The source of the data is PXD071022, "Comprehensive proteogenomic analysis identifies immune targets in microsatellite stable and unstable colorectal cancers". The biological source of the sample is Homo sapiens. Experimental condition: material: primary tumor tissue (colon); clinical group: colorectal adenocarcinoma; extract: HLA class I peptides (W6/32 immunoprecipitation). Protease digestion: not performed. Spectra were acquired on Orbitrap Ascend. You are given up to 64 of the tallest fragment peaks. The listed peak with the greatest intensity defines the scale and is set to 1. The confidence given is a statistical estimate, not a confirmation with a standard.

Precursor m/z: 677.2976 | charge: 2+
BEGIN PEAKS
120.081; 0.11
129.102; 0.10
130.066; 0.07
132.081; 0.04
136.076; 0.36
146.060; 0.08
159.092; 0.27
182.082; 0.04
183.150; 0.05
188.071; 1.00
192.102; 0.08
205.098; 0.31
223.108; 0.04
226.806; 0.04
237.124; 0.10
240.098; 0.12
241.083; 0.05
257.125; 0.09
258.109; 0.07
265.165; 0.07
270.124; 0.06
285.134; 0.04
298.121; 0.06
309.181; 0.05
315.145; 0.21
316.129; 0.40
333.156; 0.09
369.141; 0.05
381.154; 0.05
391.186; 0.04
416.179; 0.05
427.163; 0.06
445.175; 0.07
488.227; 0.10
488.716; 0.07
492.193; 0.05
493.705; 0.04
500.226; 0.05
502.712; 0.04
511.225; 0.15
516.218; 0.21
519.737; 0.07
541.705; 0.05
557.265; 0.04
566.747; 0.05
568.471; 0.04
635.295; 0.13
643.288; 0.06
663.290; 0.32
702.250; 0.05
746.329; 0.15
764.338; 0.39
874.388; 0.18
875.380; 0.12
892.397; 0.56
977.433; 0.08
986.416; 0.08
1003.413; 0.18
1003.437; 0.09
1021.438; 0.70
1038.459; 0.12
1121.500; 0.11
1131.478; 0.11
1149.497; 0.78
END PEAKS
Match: YTNHFTQEQW
Match probability: 0.99
Modifications: none; Molecular formula: C62H80N16O19; Precursor mass error: +1.5 ppm; Share of listed intensity explained: 65%; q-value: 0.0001; Species: Homo sapiens; Observed mass: 1352.581 Da; Order not fixed by the main ion series: Y1-H4
Peak annotations:
205.10  y1+
333.16  y2+
516.22  b4+
663.29  b5+
764.34  b6+
892.40  b7+
1021.44  b8+
511.23  b8++
1149.50  b9+
315.15  y2-H2O+
316.13  y2-NH3+
445.18  y3-NH3+
746.33  b6-H2O+
874.39  b7-H2O+
1003.44  b8-H2O+
502.71  b8-NH3++
1131.48  b9-H2O+
237.12  a2+
488.23  a4+
635.30  a5+
1121.50  a9+
240.10  int. QE-H2O
258.11  int. QE
285.13  int. HF
500.23  int. TNHF
120.08  immonium F
136.08  immonium Y
159.09  immonium W